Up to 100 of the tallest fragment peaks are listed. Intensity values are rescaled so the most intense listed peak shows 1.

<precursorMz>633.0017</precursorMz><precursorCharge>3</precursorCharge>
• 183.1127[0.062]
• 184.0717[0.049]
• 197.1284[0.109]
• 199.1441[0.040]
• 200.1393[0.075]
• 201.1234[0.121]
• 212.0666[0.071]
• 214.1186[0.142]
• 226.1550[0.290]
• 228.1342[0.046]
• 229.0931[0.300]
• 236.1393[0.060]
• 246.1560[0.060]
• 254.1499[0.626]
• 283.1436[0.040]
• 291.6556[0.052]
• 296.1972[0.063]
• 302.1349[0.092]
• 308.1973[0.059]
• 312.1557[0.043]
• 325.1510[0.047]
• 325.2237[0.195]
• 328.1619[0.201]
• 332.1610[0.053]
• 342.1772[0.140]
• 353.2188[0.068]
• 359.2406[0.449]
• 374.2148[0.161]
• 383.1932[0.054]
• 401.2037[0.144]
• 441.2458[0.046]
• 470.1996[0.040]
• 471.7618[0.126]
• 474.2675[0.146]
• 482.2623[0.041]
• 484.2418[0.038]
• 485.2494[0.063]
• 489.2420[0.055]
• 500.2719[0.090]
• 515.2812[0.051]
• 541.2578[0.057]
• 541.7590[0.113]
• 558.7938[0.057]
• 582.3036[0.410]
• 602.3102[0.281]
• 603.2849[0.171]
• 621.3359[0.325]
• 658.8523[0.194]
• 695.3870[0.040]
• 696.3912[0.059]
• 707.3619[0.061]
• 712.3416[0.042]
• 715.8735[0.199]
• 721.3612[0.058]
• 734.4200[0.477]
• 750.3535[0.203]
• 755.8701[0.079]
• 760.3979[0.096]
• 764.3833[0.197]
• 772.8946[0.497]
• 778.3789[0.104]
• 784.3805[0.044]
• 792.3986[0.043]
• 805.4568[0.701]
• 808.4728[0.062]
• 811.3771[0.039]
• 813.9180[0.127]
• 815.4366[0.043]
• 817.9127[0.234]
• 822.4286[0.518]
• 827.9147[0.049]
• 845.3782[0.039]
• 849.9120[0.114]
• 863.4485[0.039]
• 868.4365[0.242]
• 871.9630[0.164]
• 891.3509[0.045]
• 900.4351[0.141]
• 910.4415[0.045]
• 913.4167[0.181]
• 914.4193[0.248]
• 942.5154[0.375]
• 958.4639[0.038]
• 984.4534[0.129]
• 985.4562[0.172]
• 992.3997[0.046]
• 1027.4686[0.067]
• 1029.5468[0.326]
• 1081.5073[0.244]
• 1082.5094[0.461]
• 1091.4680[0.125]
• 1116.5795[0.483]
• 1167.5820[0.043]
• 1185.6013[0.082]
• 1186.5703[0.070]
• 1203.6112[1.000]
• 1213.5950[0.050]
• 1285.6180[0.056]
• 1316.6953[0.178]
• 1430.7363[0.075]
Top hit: GPVVNNLSSSHALFDIAR (near certain)
Formula: C83H133N25O26
Bonds covered: 15 of 17
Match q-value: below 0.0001
Organism: Chlorobaculum tepidum
Fragment matches: 246.16: y2 +AR, 359.24: y3 +I, 474.27: y4 +D, 621.34: y5 +F, 734.42: y6 +L, 805.46: y7 +A, 942.52: y8 +H, 471.76: y8++, 1029.55: y9 +S, 515.28: y9++, 1116.58: y10 +S, 558.79: y10++, 1203.61: y11 +S, 602.31: y11++, 1316.70: y12 +L, 658.85: y12++, 1430.74: y13 +N, 715.87: y13++, 772.89: y14++ +N, 822.43: y15++ +V, 871.96: y16++ +V, 254.15: b3 +GPV, 353.22: b4 +V, 1185.60: y11-H2O, 707.36: y13-NH3++, 813.92: y15-NH3++, 863.45: y16-NH3++, 236.14: b3-H2O, 817.91: b16-NH3++, 226.16: a3, 325.22: a4, 197.13: internal PV, 199.14: internal VV, 200.14: internal NL-CO, 214.12: internal VN, 228.13: internal NL, 229.09: internal NN, 296.20: internal PVV, 328.16: internal VNN, 342.18: internal NNL, 441.25: internal VNNL
Looks chimeric with: VTDIM(ox)RDEDLLPFYR (3+, m/z 633.65): 201.12: b2, 485.25: y3, 582.30: y4, 695.39: y5, 808.47: y6, 1091.47: b9

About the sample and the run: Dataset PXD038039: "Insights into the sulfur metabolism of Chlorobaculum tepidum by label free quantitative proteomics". This sample is of Chlorobaculum tepidum TLS origin. Proteins were cut into peptides with trypsin. Fragmentation type: HCD.